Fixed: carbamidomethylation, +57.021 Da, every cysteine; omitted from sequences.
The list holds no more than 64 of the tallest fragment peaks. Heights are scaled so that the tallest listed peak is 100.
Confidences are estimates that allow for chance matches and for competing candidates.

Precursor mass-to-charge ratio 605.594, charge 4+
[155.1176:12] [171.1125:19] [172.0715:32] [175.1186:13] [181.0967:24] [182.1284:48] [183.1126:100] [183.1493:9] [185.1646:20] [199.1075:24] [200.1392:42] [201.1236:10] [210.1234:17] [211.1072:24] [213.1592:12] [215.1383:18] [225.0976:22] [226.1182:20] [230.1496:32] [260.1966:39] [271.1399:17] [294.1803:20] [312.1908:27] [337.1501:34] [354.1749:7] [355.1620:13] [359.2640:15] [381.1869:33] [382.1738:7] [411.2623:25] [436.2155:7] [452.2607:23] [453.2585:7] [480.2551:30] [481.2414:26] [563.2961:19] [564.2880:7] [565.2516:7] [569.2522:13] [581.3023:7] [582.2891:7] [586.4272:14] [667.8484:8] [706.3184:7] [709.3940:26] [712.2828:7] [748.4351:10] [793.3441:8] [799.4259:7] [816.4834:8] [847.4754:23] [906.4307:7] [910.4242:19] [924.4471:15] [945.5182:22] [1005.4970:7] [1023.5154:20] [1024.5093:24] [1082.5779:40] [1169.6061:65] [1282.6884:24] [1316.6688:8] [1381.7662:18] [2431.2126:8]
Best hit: QVGNVTKPTIVISHEDDKVVIK [strong]
Mods: none
Chemical formula: C107H183N29O34
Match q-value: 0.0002
Observed mass: 2418.347 Da
Annotated peaks: y2 at 260.1966, y3 at 359.2640, y5 at 586.4272, y7 at 816.4834, y8 at 945.5182, y9 at 1082.5779, y10 at 1169.6061, y11 at 1282.6884, y12 at 1381.7662, b2-H2O at 210.1234, b2-NH3 at 211.1072, b4-H2O at 381.1869, b4-NH3 at 382.1738, b5-H2O at 480.2551, b5-NH3 at 481.2414, b6-H2O at 581.3023, b6-NH3 at 582.2891, b7-H2O at 709.3940, a2 at 200.1392, internal-VGN at 271.1399, internal-PTI-H2O at 294.1803, internal-PTI at 312.1908

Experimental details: Conditions of this sample: organism: Carassius carassius. The protease used was trypsin. Measured on Q Exactive.